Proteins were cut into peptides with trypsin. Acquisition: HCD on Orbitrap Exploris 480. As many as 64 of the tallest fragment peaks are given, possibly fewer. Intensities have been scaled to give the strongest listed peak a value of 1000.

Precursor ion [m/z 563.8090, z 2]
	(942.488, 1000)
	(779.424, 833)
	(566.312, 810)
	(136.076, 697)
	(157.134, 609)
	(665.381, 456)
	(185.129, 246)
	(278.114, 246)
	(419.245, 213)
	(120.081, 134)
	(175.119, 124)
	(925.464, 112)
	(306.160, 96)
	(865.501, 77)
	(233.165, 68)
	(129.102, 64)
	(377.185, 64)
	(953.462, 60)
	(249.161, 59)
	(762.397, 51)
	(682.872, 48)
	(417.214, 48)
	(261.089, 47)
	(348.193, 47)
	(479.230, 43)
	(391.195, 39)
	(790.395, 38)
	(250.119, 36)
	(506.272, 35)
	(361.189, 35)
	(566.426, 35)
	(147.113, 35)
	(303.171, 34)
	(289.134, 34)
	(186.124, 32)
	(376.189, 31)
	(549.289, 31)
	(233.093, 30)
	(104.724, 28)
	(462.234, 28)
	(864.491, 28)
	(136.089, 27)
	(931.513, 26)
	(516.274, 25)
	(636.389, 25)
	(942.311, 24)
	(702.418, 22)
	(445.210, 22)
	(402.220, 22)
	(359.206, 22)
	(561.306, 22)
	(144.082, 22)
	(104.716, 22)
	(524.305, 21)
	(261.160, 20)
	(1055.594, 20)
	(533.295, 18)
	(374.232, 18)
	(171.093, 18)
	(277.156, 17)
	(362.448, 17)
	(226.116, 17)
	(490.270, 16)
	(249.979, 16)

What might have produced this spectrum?
ALYNVFIMR
Match confidence: 0.99

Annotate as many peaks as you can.
120.08 immonium F | 136.08 immonium Y | 157.13 a2 | 175.12 y1 | 185.13 b2 | 233.17 internal-FI-CO | 249.16 internal-LY-CO | 250.12 internal-YN-CO | 261.16 internal-FI | 277.16 internal-LY | 278.11 internal-YN | 289.13 y2-NH3 | 306.16 y2 | 348.19 b3 | 361.19 internal-NVF | 377.19 internal-YNV | 391.20 internal-LYN | 402.22 y3-NH3 | 419.25 y3 | 445.21 b4-NH3 | 462.23 b4 | 490.27 internal-LYNV | 549.29 y4-NH3 | 561.31 b5 | 566.31 y4 | 665.38 y5 | 762.40 y6-NH3 | 779.42 y6 | 925.46 y7-NH3 | 942.49 y7

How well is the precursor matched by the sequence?
A theoretical m/z of 563.8075 puts the error at +2.6 ppm.

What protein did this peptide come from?
Transcription factor jumonji jmjC domain-containing protein (Celly_1031, F0REQ5, Cellulophaga lytica), residues 246 to 254.